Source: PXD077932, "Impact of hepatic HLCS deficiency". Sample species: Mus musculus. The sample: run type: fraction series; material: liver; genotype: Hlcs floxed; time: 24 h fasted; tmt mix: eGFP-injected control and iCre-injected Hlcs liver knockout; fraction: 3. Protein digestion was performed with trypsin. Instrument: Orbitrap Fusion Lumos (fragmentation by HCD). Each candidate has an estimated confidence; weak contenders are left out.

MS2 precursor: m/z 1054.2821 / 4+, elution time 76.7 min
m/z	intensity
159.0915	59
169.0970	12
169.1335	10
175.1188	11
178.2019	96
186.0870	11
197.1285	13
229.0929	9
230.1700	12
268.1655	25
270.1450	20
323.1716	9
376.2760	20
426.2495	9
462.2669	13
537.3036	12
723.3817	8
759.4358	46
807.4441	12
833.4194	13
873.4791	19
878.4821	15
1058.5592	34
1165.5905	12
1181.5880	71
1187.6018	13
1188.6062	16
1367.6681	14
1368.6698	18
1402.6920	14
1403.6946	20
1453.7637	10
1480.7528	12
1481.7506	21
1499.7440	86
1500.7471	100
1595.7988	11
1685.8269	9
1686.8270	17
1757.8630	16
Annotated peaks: none made
Putative IDs: not identified
Precursor neutral mass: 4213.099 Da